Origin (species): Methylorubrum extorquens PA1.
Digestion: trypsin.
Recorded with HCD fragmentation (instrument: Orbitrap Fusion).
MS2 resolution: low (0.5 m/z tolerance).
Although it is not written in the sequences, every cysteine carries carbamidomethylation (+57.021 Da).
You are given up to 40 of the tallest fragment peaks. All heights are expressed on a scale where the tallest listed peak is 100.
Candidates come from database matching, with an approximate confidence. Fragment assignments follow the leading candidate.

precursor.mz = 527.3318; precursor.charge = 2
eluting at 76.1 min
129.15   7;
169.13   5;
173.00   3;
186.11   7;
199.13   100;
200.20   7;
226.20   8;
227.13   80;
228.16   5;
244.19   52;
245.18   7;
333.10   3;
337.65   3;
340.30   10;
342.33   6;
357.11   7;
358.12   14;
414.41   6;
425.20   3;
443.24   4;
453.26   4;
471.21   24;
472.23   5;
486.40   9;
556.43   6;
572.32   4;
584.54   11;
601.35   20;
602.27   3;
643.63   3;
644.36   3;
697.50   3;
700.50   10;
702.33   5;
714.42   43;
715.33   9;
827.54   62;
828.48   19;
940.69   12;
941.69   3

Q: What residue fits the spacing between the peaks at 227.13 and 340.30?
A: A difference of 113.17 is observed; it matches leucine or isoleucine (L/I), residue mass 113.08.

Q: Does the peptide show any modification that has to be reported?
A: No, none.

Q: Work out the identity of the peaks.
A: 199.13: a2; 227.13: b2; 827.54: y7; 244.19: y2; 714.42: y6; 471.21: y8^2; 601.35: y5; 828.48: y7 M+1; 358.12: y6^2; 940.69: y8; 340.30: b3; 486.40: y4; 715.33: y6 M+1; 226.20: y2-H2O; 129.15: y1-H2O; 414.41: y7^2; 453.26: b4; 941.69: y8 M+1; 602.27: y5 M+1

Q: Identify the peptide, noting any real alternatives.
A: ILILDEIPK - 99%

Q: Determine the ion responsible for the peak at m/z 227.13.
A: The ion b2 accounts for m/z 227.13: the first 2 residues (IL), charge 1+.

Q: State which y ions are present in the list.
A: y2, y4, y5, y6, y7 and y8.

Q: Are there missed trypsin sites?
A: Missed sites: 0.